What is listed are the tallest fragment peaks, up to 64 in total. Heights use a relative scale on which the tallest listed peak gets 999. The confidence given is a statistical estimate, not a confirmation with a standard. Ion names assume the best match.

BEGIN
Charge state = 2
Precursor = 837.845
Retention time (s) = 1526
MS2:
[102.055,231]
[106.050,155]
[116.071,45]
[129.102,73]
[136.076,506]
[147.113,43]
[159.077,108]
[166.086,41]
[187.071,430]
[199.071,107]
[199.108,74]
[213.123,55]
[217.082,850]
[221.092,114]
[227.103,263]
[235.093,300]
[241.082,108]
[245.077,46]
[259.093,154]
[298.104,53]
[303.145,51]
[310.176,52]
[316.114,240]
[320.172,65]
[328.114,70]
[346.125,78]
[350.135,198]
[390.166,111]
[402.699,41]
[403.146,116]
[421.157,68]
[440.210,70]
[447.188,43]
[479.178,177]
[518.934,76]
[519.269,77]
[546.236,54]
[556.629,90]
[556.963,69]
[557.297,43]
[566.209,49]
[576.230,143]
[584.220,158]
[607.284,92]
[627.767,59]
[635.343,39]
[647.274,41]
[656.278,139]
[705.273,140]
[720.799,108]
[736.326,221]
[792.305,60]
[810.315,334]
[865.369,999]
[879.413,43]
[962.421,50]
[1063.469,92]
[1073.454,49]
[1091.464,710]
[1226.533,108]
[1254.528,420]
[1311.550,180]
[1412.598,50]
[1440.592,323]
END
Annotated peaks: {"106.05": "y1", "235.09": "y2", "421.16": "y4", "584.22": "y5", "810.32": "y7", "320.17": "b2", "607.28": "b5", "736.33": "b6", "865.37": "b7", "962.42": "b8", "1091.46": "b9", "546.24": "b9^2", "1254.53": "b10", "627.77": "b10^2", "1311.55": "b11", "656.28": "b11^2", "1440.59": "b12", "720.80": "b12^2", "217.08": "y2-H2O", "346.13": "y3-H2O", "403.15": "y4-H2O", "566.21": "y5-H2O", "792.31": "y7-H2O", "303.15": "b2-NH3", "1073.45": "b9-H2O", "647.27": "b11-H2O^2", "1063.47": "a9", "1226.53": "a10", "1412.60": "a12", "159.08": "internal AS", "187.07": "internal GE", "199.11": "internal EP-CO", "221.09": "internal YG", "227.10": "internal EP", "241.08": "internal EE-H2O", "259.09": "internal EE", "298.10": "internal GEE-H2O", "316.11": "internal GEE", "350.14": "internal EYG", "390.17": "internal PEY", "447.19": "internal PEYG", "479.18": "internal EYGE", "576.23": "internal PEYGE", "705.27": "internal PEYGEE", "102.06": "immonium E", "136.08": "immonium Y"}
Peptide call: YRASEEEPEYGEES
Match confidence: confident
Alternatives: none found
Molecular formula: C70H99N17O31; Monoisotopic mass: 1673.6693 Da; Cleavages seen: 10 of 13; From protein: Secretogranin-1 (Chgb, P16014)

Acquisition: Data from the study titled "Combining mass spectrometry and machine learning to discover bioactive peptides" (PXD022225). The sample derives from Mus musculus. Experimental condition: material: brain; strain: C57BL/KS; genotype: Lepr db/+; health: lean control; time: age 15 weeks. The workflow contained no protease digestion step. Dissociation method: HCD.